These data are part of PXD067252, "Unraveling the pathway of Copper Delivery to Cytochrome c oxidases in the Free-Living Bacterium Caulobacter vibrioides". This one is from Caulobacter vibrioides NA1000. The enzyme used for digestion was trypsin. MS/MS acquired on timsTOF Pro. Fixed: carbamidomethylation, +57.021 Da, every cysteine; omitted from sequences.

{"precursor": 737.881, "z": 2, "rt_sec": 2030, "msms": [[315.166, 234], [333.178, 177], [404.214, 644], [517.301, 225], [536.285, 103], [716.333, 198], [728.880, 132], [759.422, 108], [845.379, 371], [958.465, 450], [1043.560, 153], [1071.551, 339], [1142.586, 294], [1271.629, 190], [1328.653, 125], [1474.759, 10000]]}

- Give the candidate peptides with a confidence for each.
  VVMRDDEIIAEGK (prob. 99%)

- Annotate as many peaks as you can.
  333.178 = y3, 404.214 = y4, 517.301 = y5, 759.422 = y7, 716.333 = b6, 845.379 = b7, 958.465 = b8, 1071.551 = b9, 536.285 = b9++, 1142.586 = b10, 1271.629 = b11, 1328.653 = b12, 315.166 = y3-H2O, 1043.560 = a9, 728.880 = precursor-H2O++, 1474.759 = precursor

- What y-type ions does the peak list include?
  y3, y4, y5 and y7.

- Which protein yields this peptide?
  Dihydroorotase (CCNA_00392, A0A0H3C5S1), residues 420 to 432.

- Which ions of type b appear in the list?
  b6, b7, b8, b9, b10, b11 and b12.

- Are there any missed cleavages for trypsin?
  1 left uncut: after R4.